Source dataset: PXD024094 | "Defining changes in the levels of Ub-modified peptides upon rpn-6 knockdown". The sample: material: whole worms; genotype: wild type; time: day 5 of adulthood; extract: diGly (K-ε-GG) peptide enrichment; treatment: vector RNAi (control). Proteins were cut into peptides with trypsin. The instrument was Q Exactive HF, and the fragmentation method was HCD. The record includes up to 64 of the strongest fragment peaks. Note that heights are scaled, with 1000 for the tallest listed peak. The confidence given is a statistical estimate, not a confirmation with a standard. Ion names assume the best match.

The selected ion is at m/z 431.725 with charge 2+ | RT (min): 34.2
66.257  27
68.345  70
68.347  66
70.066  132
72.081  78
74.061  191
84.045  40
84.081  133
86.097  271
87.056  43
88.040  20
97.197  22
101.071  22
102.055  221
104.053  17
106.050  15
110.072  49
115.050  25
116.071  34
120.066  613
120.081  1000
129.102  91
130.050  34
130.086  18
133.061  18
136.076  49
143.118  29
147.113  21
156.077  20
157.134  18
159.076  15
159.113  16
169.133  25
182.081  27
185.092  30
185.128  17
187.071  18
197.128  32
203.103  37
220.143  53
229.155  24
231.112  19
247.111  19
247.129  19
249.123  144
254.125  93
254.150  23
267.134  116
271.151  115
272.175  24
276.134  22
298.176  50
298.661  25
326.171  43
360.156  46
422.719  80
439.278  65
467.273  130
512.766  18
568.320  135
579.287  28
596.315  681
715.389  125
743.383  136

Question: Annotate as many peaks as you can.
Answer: 70.066 (imm P), 72.081 (imm V), 74.061 (imm T), 84.045 (imm E-H2O), 87.056 (a1), 102.055 (y1-H2O), 120.066 (y1), 120.081 (imm F), 169.133 (internal PV-CO), 197.128 (internal PV), 249.123 (y2-H2O), 254.125 (b2-NH3), 267.134 (y2), 271.151 (b2), 298.661 (b5++), 326.171 (internal PVE), 422.719 (parent-H2O++), 439.278 (a4), 467.273 (b4), 568.320 (a5), 579.287 (b5-NH3), 596.315 (b5), 715.389 (a6), 743.383 (b6)

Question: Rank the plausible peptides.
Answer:
- NRPVEFT: 85%

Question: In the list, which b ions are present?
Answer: b2, b4, b5 and b6.

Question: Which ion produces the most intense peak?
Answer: Ion: imm F. m/z: 120.081. Corresponds to the immonium ion of phenylalanine.

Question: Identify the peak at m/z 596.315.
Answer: The ion observed at m/z 596.315 is b5. It represents the first 5 residues (NRPVE), charge 1+.